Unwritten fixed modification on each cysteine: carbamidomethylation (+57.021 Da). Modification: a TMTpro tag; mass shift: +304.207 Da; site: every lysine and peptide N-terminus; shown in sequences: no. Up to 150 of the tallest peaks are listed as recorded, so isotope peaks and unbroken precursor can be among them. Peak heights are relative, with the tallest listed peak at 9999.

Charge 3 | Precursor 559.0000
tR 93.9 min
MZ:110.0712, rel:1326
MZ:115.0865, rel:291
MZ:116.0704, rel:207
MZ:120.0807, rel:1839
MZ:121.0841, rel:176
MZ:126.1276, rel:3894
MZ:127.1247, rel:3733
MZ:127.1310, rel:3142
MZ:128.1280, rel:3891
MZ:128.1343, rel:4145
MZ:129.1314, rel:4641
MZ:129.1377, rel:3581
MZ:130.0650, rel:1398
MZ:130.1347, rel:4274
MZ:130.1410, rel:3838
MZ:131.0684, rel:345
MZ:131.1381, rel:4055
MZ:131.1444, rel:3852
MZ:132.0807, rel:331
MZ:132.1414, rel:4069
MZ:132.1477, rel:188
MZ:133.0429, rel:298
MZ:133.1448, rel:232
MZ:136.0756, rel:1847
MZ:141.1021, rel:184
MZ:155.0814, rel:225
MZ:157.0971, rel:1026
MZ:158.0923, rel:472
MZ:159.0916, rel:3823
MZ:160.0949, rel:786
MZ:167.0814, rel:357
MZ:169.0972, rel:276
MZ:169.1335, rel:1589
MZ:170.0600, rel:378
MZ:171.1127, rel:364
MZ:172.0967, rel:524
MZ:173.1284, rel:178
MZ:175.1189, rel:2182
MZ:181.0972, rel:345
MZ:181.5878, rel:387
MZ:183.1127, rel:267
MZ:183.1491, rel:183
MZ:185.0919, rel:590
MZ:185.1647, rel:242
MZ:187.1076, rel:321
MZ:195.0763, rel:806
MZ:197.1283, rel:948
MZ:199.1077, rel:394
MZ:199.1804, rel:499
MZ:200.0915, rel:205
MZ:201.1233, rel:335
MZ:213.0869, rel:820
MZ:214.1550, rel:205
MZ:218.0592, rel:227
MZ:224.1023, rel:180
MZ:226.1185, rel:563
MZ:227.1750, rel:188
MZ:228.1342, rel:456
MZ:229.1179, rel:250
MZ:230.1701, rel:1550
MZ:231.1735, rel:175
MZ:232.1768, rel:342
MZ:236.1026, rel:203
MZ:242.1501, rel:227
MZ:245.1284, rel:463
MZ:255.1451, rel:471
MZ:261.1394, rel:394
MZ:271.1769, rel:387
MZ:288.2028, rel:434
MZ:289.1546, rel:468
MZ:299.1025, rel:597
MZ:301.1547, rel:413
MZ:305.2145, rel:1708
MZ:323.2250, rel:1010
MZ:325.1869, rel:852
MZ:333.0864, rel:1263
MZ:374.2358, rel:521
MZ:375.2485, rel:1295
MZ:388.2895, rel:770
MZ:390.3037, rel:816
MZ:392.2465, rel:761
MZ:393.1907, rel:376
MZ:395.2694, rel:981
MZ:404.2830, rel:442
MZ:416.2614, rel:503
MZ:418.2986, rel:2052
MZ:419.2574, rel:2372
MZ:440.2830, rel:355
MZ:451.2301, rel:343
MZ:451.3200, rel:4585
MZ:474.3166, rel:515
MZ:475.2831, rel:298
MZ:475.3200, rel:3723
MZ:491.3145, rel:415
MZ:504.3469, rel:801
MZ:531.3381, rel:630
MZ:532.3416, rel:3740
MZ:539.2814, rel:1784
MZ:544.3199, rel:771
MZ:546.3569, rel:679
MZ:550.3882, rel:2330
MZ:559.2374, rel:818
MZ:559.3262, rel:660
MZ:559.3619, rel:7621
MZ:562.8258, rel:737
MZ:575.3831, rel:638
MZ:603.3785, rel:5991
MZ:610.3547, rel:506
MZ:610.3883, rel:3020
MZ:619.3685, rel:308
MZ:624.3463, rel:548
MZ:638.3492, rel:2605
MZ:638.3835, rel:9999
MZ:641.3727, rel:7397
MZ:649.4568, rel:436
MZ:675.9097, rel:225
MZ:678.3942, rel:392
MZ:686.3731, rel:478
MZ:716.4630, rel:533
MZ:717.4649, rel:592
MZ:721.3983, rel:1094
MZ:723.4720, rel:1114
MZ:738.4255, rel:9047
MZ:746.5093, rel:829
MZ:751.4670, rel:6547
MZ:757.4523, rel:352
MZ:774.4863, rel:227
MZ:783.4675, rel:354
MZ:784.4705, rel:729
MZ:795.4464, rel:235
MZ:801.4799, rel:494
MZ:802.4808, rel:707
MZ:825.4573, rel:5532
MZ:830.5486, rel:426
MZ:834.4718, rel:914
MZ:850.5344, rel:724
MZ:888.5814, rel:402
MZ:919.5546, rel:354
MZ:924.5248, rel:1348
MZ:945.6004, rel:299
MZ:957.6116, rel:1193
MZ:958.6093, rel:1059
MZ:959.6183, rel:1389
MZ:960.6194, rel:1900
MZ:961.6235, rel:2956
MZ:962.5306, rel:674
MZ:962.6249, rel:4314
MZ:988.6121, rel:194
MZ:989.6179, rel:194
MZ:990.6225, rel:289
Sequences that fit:
  LGYLVSPPQQIR (very high)
Modified residues: only the fixed ones
Elemental formula: C71[13C]7H128N18[15N]2O20
Calculated mass: 1673.9789 Da
Precursor error: -0.5 ppm
Intensity explained: 54%
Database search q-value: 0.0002
From protein: E3 ubiquitin-protein ligase RBBP6 (Rbbp6, P97868)
Organism: Mus musculus
Marked peaks:
126.13,reporter ion
127.12,reporter ion
127.13,reporter ion
128.13,reporter ion
128.13,reporter ion
129.13,reporter ion
129.14,reporter ion
130.13,reporter ion
130.14,reporter ion
131.14,reporter ion
131.14,reporter ion
132.14,reporter ion
132.15,reporter ion
133.14,reporter ion
136.08,immonium Y
157.10,int SP-CO
158.09,y1-NH3
167.08,int SP-H2O
169.10,int VS-H2O
175.12,y1
185.09,int SP
187.11,int VS
214.16,int QI-CO
226.12,int PQ
242.15,int QI
271.18,y2-NH3
288.20,y2
305.21,whole tag
390.30,a1
416.26,y3
418.30,b1
451.23,int PPQQ
475.32,b2
544.32,y4
610.39,a3
624.35,y5-NH3
638.38,b3
641.37,y5
721.40,y6-NH3
723.47,a4
738.43,y6
751.47,b4
825.46,y7
850.53,b5
919.55,b6-H2O
924.52,y8

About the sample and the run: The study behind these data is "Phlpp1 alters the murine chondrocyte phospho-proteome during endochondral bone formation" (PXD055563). Sample: Mus musculus. Experimental condition: material: chondrocytes; extract: total protein (unenriched); fraction: 07. For digestion, trypsin was used. The mass spectrometer was Orbitrap Fusion Lumos.